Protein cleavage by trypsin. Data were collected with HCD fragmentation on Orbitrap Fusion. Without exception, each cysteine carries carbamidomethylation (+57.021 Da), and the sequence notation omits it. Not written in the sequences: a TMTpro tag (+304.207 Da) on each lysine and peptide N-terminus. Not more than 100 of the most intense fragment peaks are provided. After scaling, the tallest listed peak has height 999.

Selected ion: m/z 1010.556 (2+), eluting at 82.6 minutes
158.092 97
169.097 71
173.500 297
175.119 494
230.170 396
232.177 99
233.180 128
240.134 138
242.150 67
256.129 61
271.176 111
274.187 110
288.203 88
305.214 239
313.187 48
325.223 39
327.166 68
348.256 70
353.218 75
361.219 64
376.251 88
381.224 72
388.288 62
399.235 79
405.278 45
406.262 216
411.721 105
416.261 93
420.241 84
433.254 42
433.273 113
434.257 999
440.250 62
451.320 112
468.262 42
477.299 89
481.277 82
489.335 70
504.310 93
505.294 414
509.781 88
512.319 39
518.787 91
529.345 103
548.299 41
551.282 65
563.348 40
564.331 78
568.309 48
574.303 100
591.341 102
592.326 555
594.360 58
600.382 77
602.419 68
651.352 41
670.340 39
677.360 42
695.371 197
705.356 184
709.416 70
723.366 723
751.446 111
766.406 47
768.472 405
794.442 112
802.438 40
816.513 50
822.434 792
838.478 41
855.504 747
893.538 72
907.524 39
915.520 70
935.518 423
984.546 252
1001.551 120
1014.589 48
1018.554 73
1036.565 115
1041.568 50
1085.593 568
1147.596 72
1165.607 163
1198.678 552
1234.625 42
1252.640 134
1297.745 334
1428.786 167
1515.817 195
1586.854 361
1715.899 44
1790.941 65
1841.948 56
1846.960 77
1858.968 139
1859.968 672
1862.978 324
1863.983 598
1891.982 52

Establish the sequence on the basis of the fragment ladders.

Converting the precursor at m/z 1010.556 (2+) to neutral mass gives 2019.097 Da.

Stepping through the y ions from the C-terminus, beginning from water plus a proton (19.018):
y1 175.119: +156.101 = R
y2 288.203: +113.084 = L/I
y3 416.261: +128.058 = Q
y4 529.345: +113.084 = L/I
y5 600.382: +71.037 = A
y7 768.472: +168.090 = a gap that may be A + P (this step gives no order)
y8 855.504: +87.032 = S
y9 984.546: +129.042 = E
y10 1085.593: +101.047 = T
y11 1198.678: +113.085 = L/I
y12 1297.745: +99.067 = V
y13 1428.786: +131.041 = M
y14 1515.817: +87.031 = S
y15 1586.854: +71.037 = A
MH+ exceeds the last y ion by 433.25, corresponding to E with the terminal +304.21

In the b series, reading runs from the N-terminus and begins at a proton (1.007):
b1 434.257: +433.250 = E with the terminal +304.21
b2 505.294: +71.037 = A
b3 592.326: +87.032 = S
b4 723.366: +131.040 = M
b5 822.434: +99.068 = V
b6 935.518: +113.084 = L/I
b7 1036.565: +101.047 = T
b8 1165.607: +129.042 = E
b9 1252.640: +87.033 = S

Result: EASMVLTES[gap 168.090]ALQLR, incomplete where a mass is shown. I and L are not distinguished.

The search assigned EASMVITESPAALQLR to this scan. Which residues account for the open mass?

The gap of 168.090 is PA, calculated 168.090.
Total: 2019.100 Da calculated, 2019.097 Da from the precursor.

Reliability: 99%
Annotation: 175.119 -> y(1); 288.203 -> y(2); 416.261 -> y(3); 529.345 -> y(4); 600.382 -> y(5); 768.472 -> y(7); 855.504 -> y(8); 984.546 -> y(9); 1085.593 -> y(10); 1198.678 -> y(11); 1297.745 -> y(12); 1428.786 -> y(13); 1515.817 -> y(14); 1586.854 -> y(15); 434.257 -> b(1); 505.294 -> b(2); 592.326 -> b(3); 723.366 -> b(4); 822.434 -> b(5); 935.518 -> b(6); 1036.565 -> b(7); 1165.607 -> b(8); 1252.640 -> b(9); 158.092 -> y(1)-NH3; 271.176 -> y(2)-NH3; 399.235 -> y(3)-NH3; 512.319 -> y(4)-NH3; 751.446 -> y(7)-NH3; 838.478 -> y(8)-NH3; 705.356 -> b(4)-H2O; 1018.554 -> b(7)-H2O; 1147.596 -> b(8)-H2O; 1234.625 -> b(9)-H2O; 406.262 -> a(1); 477.299 -> a(2); 564.331 -> a(3); 695.371 -> a(4); 794.442 -> a(5); 907.524 -> a(6); 1001.551 -> prec-H2O++; 169.097 -> int(PA); 240.134 -> int(PAA); 242.150 -> int(LQ); 256.129 -> int(SPA); 313.187 -> int(ALQ); 327.166 -> int(SPAA); 353.218 -> int(PAAL); 481.277 -> int(PAALQ); 594.360 -> int(PAALQL); 305.214 -> cleaved tag